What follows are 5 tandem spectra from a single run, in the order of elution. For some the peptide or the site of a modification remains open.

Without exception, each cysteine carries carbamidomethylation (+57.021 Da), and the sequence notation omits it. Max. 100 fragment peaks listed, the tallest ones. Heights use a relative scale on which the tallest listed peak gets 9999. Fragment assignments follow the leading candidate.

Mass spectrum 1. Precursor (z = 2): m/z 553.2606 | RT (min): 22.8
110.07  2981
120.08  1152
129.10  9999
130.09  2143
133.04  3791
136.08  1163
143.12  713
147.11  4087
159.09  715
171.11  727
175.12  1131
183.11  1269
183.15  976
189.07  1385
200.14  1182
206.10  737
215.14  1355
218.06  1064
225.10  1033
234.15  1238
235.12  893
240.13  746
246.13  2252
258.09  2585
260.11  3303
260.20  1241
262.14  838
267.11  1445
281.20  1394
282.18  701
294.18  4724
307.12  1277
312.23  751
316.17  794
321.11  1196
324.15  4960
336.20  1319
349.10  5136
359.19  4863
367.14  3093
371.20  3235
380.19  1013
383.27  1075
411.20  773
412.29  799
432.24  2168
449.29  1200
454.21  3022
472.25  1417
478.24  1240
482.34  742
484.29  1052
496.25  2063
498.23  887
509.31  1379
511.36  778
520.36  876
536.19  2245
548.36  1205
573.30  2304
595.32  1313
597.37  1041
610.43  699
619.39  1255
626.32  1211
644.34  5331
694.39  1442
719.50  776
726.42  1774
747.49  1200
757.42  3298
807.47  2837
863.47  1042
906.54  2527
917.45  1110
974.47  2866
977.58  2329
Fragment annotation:
- 129.10: y1-H2O
- 644.34: y6
- 349.10: b3
- 147.11: y1
- 133.04: Imm-C(cam)
- 757.42: y7
- 371.20: y3
- 110.07: Imm-H
- 974.47: y9
- 573.30: y5
- 130.09: y1-NH3
- 472.25: y4
- 189.07: b2
- 234.15: y2
- 626.32: y6-H2O
- 321.11: a3
- 917.45: y8
- 411.20: ATTH internal
Suggested sequence: MGCLATTHSK
How sure: 99%
Explained intensity: 37%
Species: Homo sapiens
Neutral mass: 1104.507 Da

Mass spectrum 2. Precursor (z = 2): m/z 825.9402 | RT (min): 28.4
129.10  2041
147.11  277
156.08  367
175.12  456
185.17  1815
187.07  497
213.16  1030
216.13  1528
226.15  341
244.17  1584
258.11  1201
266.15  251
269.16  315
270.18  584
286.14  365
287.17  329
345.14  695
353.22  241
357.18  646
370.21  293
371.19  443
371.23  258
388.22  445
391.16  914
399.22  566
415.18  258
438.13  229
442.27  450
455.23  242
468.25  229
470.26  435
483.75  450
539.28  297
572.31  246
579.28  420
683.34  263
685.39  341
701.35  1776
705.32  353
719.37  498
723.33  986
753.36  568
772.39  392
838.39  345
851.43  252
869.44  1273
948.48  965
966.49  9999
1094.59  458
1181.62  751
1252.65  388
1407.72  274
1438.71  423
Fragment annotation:
- 966.49: y10
- 129.10: y1-H2O
- 185.17: a2
- 701.35: y7
- 244.17: y2
- 216.13: SK internal
- 869.44: y9
- 258.11: GEA internal
- 213.16: b2
- 948.48: y10-H2O
- 1181.62: y12
- 345.14: GEAS internal
- 357.18: VGEA internal
- 270.18: b3
- 399.22: b4
- 187.07: GE internal
- 1094.59: y11
- 442.27: a5
- 483.75: y10++
- 388.22: y4
- 371.19: y4-NH3
- 470.26: b5
- 1438.71: y15
- 579.28: PPAPSE internal
- 772.39: y8
- 1252.65: y13
- 286.14: VGE internal
- 685.39: b7
- 226.15: y2-H2O
- 287.17: ASK internal
- 269.16: ASK-H2O internal
- 539.28: b6-H2O
- 370.21: y4-H2O
- 147.11: y1
- 1407.72: b15
- 683.34: y7-H2O
- 371.23: a4
- 851.43: y9-H2O
- 266.15: PPA internal
Suggested sequence: LVGEASKPPAPSEGSPK
How sure: 99%
Explained intensity: 86%
Species: Homo sapiens
Neutral mass: 1649.866 Da

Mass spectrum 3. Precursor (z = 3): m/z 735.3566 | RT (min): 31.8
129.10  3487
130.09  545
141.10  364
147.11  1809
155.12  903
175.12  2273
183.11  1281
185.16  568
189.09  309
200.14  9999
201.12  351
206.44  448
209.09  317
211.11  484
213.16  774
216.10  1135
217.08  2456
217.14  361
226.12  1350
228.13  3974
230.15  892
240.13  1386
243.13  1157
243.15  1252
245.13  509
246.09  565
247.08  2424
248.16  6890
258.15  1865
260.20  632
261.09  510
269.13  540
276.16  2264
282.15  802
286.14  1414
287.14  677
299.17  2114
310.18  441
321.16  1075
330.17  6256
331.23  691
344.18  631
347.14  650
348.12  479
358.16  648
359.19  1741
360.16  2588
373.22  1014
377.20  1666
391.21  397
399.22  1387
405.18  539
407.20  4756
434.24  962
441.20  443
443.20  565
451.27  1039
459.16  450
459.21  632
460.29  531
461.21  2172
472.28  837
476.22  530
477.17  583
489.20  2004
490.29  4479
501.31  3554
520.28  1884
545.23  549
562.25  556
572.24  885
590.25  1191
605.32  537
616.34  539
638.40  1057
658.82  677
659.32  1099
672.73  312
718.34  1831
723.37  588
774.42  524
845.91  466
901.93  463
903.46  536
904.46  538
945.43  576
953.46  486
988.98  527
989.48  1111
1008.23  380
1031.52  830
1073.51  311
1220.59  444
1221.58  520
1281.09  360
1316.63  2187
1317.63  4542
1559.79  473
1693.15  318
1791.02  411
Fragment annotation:
- 200.14: a2
- 1317.63: y12
- 228.13: b2
- 501.31: y4
- 175.12: y1
- 299.17: b3
- 989.48: y18++ M+1
- 659.32: y12++
- 373.22: y3
- 282.15: b3-NH3
- 287.14: ASQ internal
- 347.14: SQM internal
- 723.37: y13++
- 477.17: MQ[+0.9840]ES internal
- 269.13: ASQ-H2O internal
- 616.34: y5
- 904.46: y8 M+1
- 903.46: y8
- 988.98: y18++
- 774.42: y7
- 1221.58: y11 M+1
- 953.46: y17++
- 211.11: b2-NH3
- 845.91: y15++
- 1220.59: y11
Suggested sequence: NLASQMNKPGMQ[+0.9840]ESADKPTR
How sure: 60%
Lower-ranked matches: NLASQMN[+0.9840]KPGMQESADKPTR (confidence 35%)
Species: Homo sapiens
Neutral mass: 2203.048 Da

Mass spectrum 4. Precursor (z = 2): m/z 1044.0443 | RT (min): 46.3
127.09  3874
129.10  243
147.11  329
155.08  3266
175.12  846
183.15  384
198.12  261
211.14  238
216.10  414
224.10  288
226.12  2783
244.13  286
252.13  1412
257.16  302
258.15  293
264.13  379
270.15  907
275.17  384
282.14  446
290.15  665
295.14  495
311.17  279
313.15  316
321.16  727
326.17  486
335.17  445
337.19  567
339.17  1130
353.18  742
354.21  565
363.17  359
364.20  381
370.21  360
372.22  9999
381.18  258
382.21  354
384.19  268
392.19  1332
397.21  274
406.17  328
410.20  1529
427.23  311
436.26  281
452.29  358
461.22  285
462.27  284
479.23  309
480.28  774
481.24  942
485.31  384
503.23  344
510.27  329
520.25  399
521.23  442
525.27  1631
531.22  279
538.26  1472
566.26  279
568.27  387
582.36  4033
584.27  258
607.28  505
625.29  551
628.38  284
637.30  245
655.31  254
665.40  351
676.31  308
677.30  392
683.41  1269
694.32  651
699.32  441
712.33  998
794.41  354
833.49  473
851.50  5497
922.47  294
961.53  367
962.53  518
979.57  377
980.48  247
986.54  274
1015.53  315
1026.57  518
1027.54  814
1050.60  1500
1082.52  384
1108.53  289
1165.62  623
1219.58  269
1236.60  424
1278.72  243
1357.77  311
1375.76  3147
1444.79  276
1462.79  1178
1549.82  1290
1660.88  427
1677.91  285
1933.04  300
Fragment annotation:
- 372.22: y3
- 851.50: y8
- 582.36: y5
- 127.09: a2
- 155.08: b2
- 1375.76: y13
- 226.12: QP internal
- 525.27: PIDAQ internal
- 410.20: b5
- 1050.60: y10
- 538.26: b6
- 252.13: b3
- 392.19: b5-H2O
- 1549.82: y15
- 683.41: y6
- 1462.79: y14
- 339.17: b4
- 712.33: b8
- 481.24: PPSAQ internal
- 270.15: PAT internal
- 480.28: PATPL internal
- 353.18: PPSA internal
- 321.16: b4-H2O
- 694.32: b8-H2O
- 1165.62: y11
- 354.21: y3-H2O
- 625.29: b7
- 962.53: y9-NH3
- 607.28: b7-H2O
- 326.17: PID internal
- 833.49: y8-H2O
- 282.14: PPS internal
- 521.23: b6-NH3
- 216.10: QS internal
- 520.25: b6-H2O
- 568.27: PPSAQS internal
- 485.31: y4
- 275.17: y2
- 183.15: PI-CO internal
- 264.13: PPS-H2O internal
- 979.57: y9
- 382.21: a5
- 665.40: y6-H2O
- 147.11: y1
- 510.27: a6
- 1015.53: y20++
- 257.16: y2-H2O
- 922.47: b10
- 258.15: y2-NH3
- 1108.53: b12
- 436.26: PLPQ internal
- 311.17: a4
- 1444.79: y14-H2O
- 397.21: PIDA internal
- 384.19: PSAQ internal
- 198.12: QP-CO internal
- 129.10: y1-H2O
- 1278.72: y12
- 211.14: PI internal
Suggested sequence: GPPSAQSSPIDAQPATPLPQK
How sure: 99%
Explained intensity: 81%
Species: Homo sapiens
Neutral mass: 2086.074 Da

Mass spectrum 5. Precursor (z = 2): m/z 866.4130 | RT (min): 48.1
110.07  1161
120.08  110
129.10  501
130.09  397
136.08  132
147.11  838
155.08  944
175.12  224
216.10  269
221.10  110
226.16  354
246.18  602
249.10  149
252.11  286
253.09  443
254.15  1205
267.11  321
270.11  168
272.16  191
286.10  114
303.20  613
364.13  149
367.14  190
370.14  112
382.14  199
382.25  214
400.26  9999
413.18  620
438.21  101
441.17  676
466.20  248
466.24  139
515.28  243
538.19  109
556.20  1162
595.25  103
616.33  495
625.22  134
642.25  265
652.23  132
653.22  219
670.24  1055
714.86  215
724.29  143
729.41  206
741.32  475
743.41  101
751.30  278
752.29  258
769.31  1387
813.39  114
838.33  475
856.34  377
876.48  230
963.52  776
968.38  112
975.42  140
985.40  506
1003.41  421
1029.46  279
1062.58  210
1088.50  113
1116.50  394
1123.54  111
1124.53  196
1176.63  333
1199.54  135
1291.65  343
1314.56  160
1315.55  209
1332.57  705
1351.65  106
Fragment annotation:
- 400.26: y4
- 769.31: b7
- 254.15: PGV internal
- 556.20: b5
- 110.07: Imm-H
- 670.24: b6
- 155.08: PG internal
- 147.11: y1
- 963.52: y9
- 1332.57: b12
- 441.17: b4
- 413.18: a4
- 303.20: y3
- 246.18: y2
- 985.40: b9-H2O
- 129.10: y1-H2O
- 616.33: y6
- 838.33: b8-H2O
- 741.32: a7
- 253.09: HD internal
- 1003.41: b9
- 130.09: y1-NH3
- 1116.50: b10
- 856.34: b8
- 1291.65: y12
- 1176.63: y11
- 267.11: EH internal
- 751.30: b7-H2O
- 642.25: a6
- 752.29: b7-NH3
- 466.20: HDNV internal
- 515.28: y5
- 876.48: y8
- 653.22: b6-NH3
- 714.86: y13++
- 382.25: y4-H2O
- 1062.58: y10
- 1315.55: b12-NH3
- 729.41: y7
- 382.14: EHD internal
- 367.14: HDN internal
- 270.11: DPG internal
- 1314.56: b12-H2O
- 364.13: EHD-H2O internal
- 249.10: EH-H2O internal
- 975.42: a9
- 1199.54: b11-H2O
- 652.23: b6-H2O
- 286.10: b3-H2O
- 1088.50: a10
- 120.08: Imm-F
- 538.19: b5-H2O
Suggested sequence: SSEHDNVSFITDPGVK
How sure: 99%
Explained intensity: 91%
Species: Homo sapiens
Neutral mass: 1730.811 Da

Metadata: Biological source: Homo sapiens. Conditions of this sample: clinical group: histologically normal; time: adult; material: frontal cortex; extract: basic reversed-phase peptide fractionation; method: basic reversed-phase fractionation, LTQ Orbitrap Elite; fraction: 24. The spectra were recorded with HCD fragmentation.